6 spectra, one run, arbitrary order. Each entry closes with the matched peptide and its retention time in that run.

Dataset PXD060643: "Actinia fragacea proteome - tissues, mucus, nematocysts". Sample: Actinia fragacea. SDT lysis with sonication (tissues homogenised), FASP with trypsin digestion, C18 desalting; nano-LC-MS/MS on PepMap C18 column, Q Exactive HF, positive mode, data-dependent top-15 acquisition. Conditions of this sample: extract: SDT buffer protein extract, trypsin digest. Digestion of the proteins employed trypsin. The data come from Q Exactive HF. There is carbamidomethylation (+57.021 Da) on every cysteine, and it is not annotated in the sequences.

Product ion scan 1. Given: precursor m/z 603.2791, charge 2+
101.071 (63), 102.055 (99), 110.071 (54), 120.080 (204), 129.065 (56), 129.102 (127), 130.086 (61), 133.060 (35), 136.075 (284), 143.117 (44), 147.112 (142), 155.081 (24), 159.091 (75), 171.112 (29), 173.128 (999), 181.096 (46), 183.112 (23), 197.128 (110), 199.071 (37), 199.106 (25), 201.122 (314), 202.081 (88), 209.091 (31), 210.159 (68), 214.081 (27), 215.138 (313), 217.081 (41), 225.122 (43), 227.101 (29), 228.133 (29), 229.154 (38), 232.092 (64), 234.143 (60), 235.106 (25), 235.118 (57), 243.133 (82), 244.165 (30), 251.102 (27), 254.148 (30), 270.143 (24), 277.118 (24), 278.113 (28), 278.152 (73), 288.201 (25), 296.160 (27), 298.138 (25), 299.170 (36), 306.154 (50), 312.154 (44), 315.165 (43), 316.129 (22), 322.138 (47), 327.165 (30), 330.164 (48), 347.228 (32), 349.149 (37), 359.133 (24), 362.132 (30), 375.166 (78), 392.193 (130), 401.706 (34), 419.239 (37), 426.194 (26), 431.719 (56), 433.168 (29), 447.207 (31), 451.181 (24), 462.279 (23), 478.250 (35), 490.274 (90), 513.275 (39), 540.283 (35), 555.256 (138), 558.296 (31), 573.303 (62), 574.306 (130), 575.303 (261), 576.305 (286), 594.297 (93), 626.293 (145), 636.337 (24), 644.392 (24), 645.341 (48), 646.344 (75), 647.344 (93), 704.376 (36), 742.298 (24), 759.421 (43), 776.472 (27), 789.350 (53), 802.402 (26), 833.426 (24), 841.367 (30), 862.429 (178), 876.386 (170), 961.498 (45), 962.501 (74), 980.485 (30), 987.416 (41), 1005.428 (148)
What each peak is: a2+ (173.128), b2+ (201.122), immonium Y (136.075), y7+ (876.386), y8+ (1005.428), y5+ (626.293), y1+ (147.112), y4+ (555.256), y3+ (392.193), y1-H2O+ (129.102), immonium E (102.055), y3-NH3+ (375.166), y2+ (278.152), y1-NH3+ (130.086), y6+ (789.350), b3+ (330.164), int SYA (322.138), b3-H2O+ (312.154), y8-H2O+ (987.416), int AYN (349.149), int ESYA (451.181), b2-H2O+ (183.112)
Suggested sequence: SLESYAYNMK
ID confidence: firm, 99%
Other contenders: none
Elution time: 37.1 minutes

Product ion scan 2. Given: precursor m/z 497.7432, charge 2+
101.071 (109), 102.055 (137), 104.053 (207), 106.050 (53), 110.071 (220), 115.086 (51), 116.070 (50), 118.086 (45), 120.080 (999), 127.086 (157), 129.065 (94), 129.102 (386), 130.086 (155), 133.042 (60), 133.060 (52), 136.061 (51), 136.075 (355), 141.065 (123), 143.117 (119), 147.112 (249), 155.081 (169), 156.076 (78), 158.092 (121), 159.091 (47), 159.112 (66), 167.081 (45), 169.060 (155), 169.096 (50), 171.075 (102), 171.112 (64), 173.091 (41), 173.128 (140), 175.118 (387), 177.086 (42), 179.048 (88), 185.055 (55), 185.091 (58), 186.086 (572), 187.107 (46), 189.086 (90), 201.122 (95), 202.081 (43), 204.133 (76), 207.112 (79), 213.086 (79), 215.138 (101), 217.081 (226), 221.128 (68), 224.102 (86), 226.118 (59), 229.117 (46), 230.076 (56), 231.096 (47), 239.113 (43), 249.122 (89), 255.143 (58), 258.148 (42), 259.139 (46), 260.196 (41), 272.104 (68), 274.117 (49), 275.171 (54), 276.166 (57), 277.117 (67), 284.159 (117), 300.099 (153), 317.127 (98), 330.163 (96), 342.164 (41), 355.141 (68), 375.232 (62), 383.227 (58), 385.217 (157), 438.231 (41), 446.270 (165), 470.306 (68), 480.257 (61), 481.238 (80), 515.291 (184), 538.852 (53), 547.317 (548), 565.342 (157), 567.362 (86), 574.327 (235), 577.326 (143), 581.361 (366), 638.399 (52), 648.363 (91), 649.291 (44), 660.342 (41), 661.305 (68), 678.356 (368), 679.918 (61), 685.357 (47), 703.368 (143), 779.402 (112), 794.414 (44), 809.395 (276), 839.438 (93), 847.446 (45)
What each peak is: b2+ (186.086), y5+ (547.317), y1+ (175.118), y6+ (678.356), y7+ (809.395), immonium M (104.053), y4+ (446.270), b2-NH3+ (169.060), b3-NH3+ (300.099), a2+ (158.092), b3+ (317.127), y3+ (375.232), y2+ (276.166), y2-NH3+ (259.139), y6-H2O+ (660.342)
Suggested sequence: ANMMTAVTR
ID confidence: firm, 99%
Other contenders: none
Elution time: 24.1 minutes

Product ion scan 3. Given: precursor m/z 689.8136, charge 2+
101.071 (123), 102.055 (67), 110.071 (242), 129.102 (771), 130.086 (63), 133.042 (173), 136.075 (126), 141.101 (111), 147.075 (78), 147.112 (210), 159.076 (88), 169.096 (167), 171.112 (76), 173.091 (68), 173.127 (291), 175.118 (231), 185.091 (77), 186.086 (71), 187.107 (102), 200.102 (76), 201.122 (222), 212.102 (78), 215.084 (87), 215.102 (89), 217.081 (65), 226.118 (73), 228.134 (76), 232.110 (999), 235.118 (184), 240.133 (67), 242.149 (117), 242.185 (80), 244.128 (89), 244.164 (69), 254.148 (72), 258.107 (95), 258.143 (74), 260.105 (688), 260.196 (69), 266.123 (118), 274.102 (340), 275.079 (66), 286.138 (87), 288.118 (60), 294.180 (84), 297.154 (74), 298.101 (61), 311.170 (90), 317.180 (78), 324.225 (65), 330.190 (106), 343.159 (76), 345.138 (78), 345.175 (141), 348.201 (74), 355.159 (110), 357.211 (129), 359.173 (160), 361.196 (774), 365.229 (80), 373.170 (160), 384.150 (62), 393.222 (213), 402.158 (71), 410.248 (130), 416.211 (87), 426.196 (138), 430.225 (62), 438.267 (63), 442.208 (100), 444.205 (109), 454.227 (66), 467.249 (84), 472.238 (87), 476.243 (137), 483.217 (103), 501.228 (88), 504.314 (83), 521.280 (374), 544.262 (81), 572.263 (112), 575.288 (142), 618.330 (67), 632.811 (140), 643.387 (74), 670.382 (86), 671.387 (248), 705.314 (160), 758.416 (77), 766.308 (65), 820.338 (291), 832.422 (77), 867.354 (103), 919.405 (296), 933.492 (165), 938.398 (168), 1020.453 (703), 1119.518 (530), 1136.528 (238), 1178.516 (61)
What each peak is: a2+ (232.110), y9+ (1020.453), b2+ (260.105), y10+ (1119.518), y8+ (919.405), y7+ (820.338), y1+ (175.118), a1+ (133.042), b3+ (359.173), y6+ (705.314), y4+ (476.243), b4-H2O+ (442.208), y7-NH3++ (402.158), immonium E (102.055), int DTA (288.118)
Suggested sequence: CVVTVDNDTAER
ID confidence: firm, 99%
Other contenders: none
Elution time: 22.6 minutes

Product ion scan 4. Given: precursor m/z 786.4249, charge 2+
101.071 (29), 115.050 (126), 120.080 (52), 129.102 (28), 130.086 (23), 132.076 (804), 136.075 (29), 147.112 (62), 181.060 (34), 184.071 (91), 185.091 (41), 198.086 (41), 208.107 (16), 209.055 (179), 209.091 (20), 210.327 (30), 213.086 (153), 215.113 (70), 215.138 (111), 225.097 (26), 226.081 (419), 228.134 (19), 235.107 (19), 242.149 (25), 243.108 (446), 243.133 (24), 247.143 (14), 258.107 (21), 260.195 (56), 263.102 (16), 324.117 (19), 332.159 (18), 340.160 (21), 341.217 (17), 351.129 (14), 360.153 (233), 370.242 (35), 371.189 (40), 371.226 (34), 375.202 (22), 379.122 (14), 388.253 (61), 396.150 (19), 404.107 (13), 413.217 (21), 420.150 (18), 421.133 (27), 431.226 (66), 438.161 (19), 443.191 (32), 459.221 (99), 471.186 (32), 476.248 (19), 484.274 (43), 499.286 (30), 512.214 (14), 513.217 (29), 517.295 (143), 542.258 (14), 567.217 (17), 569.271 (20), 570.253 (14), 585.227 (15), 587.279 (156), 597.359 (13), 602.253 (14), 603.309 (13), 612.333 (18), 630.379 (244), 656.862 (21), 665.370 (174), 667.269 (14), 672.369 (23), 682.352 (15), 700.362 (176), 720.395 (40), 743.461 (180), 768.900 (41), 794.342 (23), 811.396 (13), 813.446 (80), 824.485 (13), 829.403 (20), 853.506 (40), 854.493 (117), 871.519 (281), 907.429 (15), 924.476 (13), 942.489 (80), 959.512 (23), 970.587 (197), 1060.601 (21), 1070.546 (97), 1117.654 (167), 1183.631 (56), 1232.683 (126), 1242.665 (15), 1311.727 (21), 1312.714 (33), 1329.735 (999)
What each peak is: y11+ (1329.735), b2+ (243.108), b2-NH3+ (226.081), y7+ (871.519), y5+ (630.379), int PDF (360.153), y8+ (970.587), y6+ (743.461), int PDFVQI (700.362), y11++ (665.370), y9+ (1117.654), int PDFVQ (587.279), int PD (213.086), y4+ (517.295), y10+ (1232.683), y7-NH3+ (854.493), int LE-CO (215.138), int PDFV (459.221), a2+ (215.113), y1+ (147.112), y3+ (388.253), y2+ (260.195), immonium F (120.080), int QILE (484.274), int PD-CO (185.091), y12-H2O++ (720.395), int LEQ (371.189), y7-H2O+ (853.506), y3-H2O+ (370.242), y3-NH3+ (371.226), y11-NH3+ (1312.714), y4-H2O+ (499.286), immonium Q (101.071), y1-H2O+ (129.102), b2-H2O+ (225.097), int QI (242.149), int LE (243.133), y1-NH3+ (130.086), int FVQ (375.202), b3+ (340.160), int EQ (258.107), y11-NH3++ (656.862), y11-H2O+ (1311.727), b4-NH3+ (438.161), int VQ (228.134), int DF-CO (235.107), int VQI (341.217), int DF (263.102), b5-NH3+ (585.227), b5+ (602.253), int FV (247.143)
Suggested sequence: NQPDFVQILEQLK
ID confidence: firm, 99%
Other contenders: none
Elution time: 74.9 minutes

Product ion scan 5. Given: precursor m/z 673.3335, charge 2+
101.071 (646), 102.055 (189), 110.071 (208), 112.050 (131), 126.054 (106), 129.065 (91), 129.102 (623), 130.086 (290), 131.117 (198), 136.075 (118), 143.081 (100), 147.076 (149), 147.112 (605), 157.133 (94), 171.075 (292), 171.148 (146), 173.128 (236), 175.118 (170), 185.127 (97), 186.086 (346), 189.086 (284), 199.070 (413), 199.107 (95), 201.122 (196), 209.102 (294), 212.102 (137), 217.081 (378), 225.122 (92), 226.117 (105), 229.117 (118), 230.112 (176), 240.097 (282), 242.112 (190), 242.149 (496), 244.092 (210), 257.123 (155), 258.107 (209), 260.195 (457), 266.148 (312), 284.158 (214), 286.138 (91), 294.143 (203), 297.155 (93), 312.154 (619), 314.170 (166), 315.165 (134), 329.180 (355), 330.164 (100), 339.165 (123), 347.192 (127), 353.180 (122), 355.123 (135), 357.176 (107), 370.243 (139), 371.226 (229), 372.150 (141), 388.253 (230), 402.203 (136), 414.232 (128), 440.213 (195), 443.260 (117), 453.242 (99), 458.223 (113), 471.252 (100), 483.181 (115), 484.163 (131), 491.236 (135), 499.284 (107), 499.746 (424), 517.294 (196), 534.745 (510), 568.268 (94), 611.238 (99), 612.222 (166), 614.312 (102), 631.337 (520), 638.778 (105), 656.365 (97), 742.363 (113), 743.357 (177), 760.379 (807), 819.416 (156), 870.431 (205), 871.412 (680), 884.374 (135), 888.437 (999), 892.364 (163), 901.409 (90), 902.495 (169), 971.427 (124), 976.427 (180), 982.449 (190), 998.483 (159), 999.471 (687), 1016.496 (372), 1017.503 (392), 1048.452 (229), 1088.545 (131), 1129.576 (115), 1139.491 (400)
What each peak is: y7+ (888.437), y6+ (760.379), y8-NH3+ (999.471), y7-NH3+ (871.412), immonium Q (101.071), y1-H2O+ (129.102), b3-H2O+ (312.154), y1+ (147.112), y5+ (631.337), int LQ (242.149), y2+ (260.195), y8-H2O++ (499.746), b2-H2O+ (199.070), y8+ isotope (1017.503), b2+ (217.081), y8+ (1016.496), int SLQ (329.180), y1-NH3+ (130.086), a2+ (189.086), int QE-H2O (240.097), int SL-CO (173.128), y3+ (388.253), y3-NH3+ (371.226), int EN (244.092), int QE (258.107), y7-H2O+ (870.431), y4+ (517.294), int SL (201.122), b4-H2O+ (440.213), a1+ (102.055), y6-NH3+ (743.357), int QE-CO (230.112), y8-H2O+ (998.483), int QQ (257.123), int QEN (372.150), y3-H2O+ (370.243), y9+ (1129.576), y6-H2O+ (742.363), b4+ (458.223), y4-H2O+ (499.284), y5-NH3+ (614.312), b3+ (330.164), b5-H2O+ (568.268)
Suggested sequence: ESLQQENEQLK
ID confidence: firm, 99%
Other contenders: none
Elution time: 19.1 minutes

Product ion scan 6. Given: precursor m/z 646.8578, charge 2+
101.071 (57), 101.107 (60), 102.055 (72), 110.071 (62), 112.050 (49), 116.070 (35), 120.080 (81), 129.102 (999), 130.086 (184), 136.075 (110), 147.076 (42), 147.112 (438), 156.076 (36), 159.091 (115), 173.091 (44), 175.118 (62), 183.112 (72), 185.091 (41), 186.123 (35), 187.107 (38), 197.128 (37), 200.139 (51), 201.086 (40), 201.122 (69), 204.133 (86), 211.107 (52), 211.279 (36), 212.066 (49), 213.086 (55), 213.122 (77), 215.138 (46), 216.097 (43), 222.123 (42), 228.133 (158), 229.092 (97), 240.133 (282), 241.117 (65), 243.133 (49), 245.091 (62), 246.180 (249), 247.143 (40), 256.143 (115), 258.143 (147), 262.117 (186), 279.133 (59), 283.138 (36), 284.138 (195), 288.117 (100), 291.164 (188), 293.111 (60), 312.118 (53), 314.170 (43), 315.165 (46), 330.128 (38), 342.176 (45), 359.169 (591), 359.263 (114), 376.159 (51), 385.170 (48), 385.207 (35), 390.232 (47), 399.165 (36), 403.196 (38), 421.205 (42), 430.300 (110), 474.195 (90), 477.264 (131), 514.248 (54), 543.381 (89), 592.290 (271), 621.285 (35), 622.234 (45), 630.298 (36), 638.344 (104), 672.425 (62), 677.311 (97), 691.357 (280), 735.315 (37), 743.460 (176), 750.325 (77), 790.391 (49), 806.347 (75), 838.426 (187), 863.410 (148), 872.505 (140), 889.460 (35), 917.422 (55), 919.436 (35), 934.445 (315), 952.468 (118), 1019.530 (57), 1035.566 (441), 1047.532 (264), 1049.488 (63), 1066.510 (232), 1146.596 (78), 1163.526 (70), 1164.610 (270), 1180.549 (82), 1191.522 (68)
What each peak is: y1-H2O+ (129.102), y9+ (1035.566), y1+ (147.112), b8+ (934.445), b2-H2O+ (240.133), y10+ (1164.610), b9+ (1047.532), y2+ (246.180), y1-NH3+ (130.086), y7+ (743.460), b7+ (863.410), b2+ (258.143), y8+ (872.505), y3+ (359.263), immonium Y (136.075), y4+ (430.300), precursor-NH3++ (638.344), y5+ (543.381), b10+ (1146.596), b6+ (750.325), immonium E (102.055), b2-NH3+ (241.117), y6+ (672.425), a1+ (101.107), a9+ (1019.530), b8-NH3+ (917.422), int EAE-H2O (312.118), int AEL (314.170), b3+ (421.205), b3-H2O+ (403.196), int EAE (330.128), int AELA (385.207), b5+ (621.285)
Suggested sequence: KEYEAELALVK
ID confidence: firm, 99%
Other contenders: none
Elution time: 33.4 minutes